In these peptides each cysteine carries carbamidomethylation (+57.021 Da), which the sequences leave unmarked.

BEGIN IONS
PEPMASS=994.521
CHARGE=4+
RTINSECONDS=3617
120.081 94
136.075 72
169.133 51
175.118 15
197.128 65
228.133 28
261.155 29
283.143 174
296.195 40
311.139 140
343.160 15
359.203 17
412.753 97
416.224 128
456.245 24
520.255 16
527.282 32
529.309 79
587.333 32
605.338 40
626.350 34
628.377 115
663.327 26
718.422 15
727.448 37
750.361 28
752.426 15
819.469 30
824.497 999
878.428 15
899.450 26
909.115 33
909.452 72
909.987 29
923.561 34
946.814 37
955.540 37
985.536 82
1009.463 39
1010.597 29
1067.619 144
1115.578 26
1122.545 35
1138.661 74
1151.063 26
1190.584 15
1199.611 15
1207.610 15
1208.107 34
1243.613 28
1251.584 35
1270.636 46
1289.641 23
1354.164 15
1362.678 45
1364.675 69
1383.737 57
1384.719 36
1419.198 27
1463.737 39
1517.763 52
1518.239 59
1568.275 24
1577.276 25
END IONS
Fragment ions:
| m/z | ion |
|---|---|
| 175.118 | y1 |
| 359.203 | y3 |
| 416.224 | y4 |
| 529.309 | y5 |
| 628.377 | y6 |
| 727.448 | y7 |
| 824.497 | y8 |
| 412.753 | y8++ |
| 923.561 | y9 |
| 1010.597 | y10 |
| 1067.619 | y11 |
| 1138.661 | y12 |
| 311.139 | b2 |
| 663.327 | b16+++ |
| 1362.678 | b22++ |
| 1419.198 | b23++ |
| 1354.164 | b22-NH3++ |
| 1517.763 | b26-H2O++ |
| 1518.239 | b26-NH3++ |
| 283.143 | a2 |
| 169.133 | internal-VP-CO |
| 197.128 | internal-VP |
| 296.195 | internal-VPV |
| 120.081 | F immonium |
| 136.075 | Y immonium |
Top candidate: FYLSFENSIHKDYITEKLYNAFLAGSVPVVLGPSR 0.90
PTMs: none; Theoretical neutral mass: 3974.0618 Da; Intensity explained: 68%; Bond coverage: 14 of 34; From protein: 4-galactosyl-N-acetylglucosaminide 3-alpha-L-fucosyltransferase 9 (FUT9, Q9Y231); Residues: 240-274; Species: Homo sapiens; Order not fixed by the main ion series: F1-Y2, L3-E16, K17-F22, P33-S34

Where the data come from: Sample organism: Homo sapiens. Enzyme used for proteolysis: trypsin. Fragmentation was done with HCD.